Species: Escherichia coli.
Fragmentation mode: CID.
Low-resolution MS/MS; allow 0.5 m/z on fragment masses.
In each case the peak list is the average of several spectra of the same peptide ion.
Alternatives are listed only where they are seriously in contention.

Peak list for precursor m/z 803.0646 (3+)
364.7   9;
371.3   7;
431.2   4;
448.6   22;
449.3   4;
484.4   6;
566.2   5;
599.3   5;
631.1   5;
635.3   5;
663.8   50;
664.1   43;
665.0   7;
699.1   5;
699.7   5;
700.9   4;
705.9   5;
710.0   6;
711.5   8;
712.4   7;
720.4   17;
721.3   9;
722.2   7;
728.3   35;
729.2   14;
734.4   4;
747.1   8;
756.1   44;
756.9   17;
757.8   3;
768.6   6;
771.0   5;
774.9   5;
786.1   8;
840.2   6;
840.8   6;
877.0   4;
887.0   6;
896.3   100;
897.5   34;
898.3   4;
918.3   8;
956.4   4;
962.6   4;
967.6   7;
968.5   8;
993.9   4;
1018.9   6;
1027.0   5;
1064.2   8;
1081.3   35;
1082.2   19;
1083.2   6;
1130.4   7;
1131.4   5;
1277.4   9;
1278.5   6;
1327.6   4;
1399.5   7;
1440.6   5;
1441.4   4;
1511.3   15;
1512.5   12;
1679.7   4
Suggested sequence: ENFDEWM[Oxidation]IPVYAPAPFIPVR
Probability correct: 0.98
Not ruled out: -
Mods: oxidation on M7; Cleavages seen: 9 of 19; Organism: Escherichia coli; Order not shown by the fragments: E1-E5, W6-M7, P9-V10, P13-A14, P15-F16, P18-R20
Assigned peaks: 371.3 y3, 728.3 y6, 364.7 y6²⁺, 896.3 y8, 448.6 y8²⁺, 967.6 y9, 663.8 y12²⁺, 720.4 y13²⁺, 887.0 y15²⁺, 968.5 b7, 1081.3 b8, 1277.4 b10, 1440.6 b11, 1511.3 b12, 756.1 b12²⁺, 1679.7 b14, 840.2 b14²⁺, 962.6 b16²⁺, 1018.9 b17²⁺, 1064.2 b8-NH3, 747.1 b12-H2O²⁺, 729.2 y6 isotope, 1082.2 b8 isotope, 1278.5 b10 isotope, 1441.4 b11 isotope, 1512.5 b12 isotope